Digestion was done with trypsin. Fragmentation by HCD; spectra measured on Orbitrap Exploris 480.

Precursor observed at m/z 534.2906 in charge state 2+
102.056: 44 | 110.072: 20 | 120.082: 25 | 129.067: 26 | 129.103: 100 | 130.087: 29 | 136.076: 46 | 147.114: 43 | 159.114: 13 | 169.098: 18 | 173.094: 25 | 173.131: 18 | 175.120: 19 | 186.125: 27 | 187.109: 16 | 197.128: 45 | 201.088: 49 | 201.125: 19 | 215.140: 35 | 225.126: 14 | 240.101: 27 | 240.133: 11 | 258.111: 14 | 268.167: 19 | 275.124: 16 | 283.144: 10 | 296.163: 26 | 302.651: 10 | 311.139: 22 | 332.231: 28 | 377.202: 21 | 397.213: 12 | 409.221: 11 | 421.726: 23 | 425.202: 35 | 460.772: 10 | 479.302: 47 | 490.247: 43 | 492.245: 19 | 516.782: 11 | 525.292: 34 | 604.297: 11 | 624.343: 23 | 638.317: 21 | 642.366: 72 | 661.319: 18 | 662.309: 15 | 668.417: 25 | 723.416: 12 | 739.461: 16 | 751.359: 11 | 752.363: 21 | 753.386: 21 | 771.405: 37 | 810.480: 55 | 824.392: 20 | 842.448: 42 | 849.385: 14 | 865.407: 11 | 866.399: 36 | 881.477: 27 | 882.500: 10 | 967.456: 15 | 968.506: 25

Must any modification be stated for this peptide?
No, none to report.

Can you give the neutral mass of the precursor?
The calculation (m/z − 1.00728) × 2 returns 1066.567 Da.

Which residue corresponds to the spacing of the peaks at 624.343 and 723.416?
The residue matching the gap of 99.073 is valine (V), residue mass 99.068.

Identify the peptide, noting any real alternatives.
VSASVGLYGSK, 0.98

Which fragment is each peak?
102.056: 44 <?> | 110.072: 20 <?> | 120.082: 25 <?> | 129.067: 26 <?> | 129.103: 100 <y1-H2O> | 130.087: 29 <y1-NH3> | 136.076: 46 <imm Y> | 147.114: 43 <y1> | 159.114: 13 <a2> | 169.098: 18 <b2-H2O> | 173.094: 25 <?> | 173.131: 18 <?> | 175.120: 19 <?> | 186.125: 27 <?> | 187.109: 16 <b2> | 197.128: 45 <?> | 201.088: 49 <?> | 201.125: 19 <?> | 215.140: 35 <?> | 225.126: 14 <?> | 240.101: 27 <?> | 240.133: 11 <b3-H2O> | 258.111: 14 <?> | 268.167: 19 <?> | 275.124: 16 <?> | 283.144: 10 <?> | 296.163: 26 <?> | 302.651: 10 <?> | 311.139: 22 <?> | 332.231: 28 <?> | 377.202: 21 <?> | 397.213: 12 <y8-NH3(2+)> | 409.221: 11 <?> | 421.726: 23 <?> | 425.202: 35 <?> | 460.772: 10 <?> | 479.302: 47 <?> | 490.247: 43 <?> | 492.245: 19 <?> | 516.782: 11 <?> | 525.292: 34 <prec-H2O(2+)> | 604.297: 11 <?> | 624.343: 23 <y6> | 638.317: 21 <?> | 642.366: 72 <?> | 661.319: 18 <?> | 662.309: 15 <?> | 668.417: 25 <?> | 723.416: 12 <y7> | 739.461: 16 <?> | 751.359: 11 <?> | 752.363: 21 <?> | 753.386: 21 <?> | 771.405: 37 <?> | 810.480: 55 <?> | 824.392: 20 <?> | 842.448: 42 <?> | 849.385: 14 <?> | 865.407: 11 <?> | 866.399: 36 <?> | 881.477: 27 <y9> | 882.500: 10 <?> | 967.456: 15 <?> | 968.506: 25 <y10>

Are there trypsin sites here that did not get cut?
None.

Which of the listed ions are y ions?
y1, y6, y7, y9 and y10.